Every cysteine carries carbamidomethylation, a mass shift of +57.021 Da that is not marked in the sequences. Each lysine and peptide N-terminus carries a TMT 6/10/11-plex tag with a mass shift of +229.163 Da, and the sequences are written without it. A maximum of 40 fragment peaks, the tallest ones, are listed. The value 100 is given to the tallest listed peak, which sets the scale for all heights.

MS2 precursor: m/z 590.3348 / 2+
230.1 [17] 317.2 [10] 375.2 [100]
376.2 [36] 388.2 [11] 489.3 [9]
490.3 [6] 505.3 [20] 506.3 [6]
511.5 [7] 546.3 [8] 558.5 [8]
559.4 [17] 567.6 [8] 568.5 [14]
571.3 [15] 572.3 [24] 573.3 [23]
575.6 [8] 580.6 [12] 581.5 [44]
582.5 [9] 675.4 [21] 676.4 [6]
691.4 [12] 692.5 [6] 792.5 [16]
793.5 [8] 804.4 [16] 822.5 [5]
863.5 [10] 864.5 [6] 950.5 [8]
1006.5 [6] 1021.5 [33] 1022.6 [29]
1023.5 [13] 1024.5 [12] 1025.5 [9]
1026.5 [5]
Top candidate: SATGEEK
Confidence: secure
Other candidates: -
Monoisotopic mass: 1178.6549 Da
Explained intensity: 33%
Organism: Synechococcus elongatus
Stretches of unproven order: none
Identified fragments:
ion	m/z
y2	505.3
y4	691.4
y5	792.5
y6	863.5
b1	317.2
b2	388.2
b3	489.3
b4	546.3
b5	675.4
b6	804.4
precursor-H2O++	581.5
y2 M+1	506.3
b5 M+1	676.4
y4 M+1	692.5
y5 M+1	793.5
y6 M+1	864.5

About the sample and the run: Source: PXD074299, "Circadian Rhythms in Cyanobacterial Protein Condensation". The sample was taken from Synechococcus elongatus PCC 7942 = FACHB-805. Conditions of this sample: strain: PCC 7942; time: dawn; extract: soluble supernatant fraction. Peptides were produced with trypsin as the protease. Spectra from Orbitrap Fusion Lumos, fragmentation method CID. The fragment scans are low resolution (about ±0.5 m/z).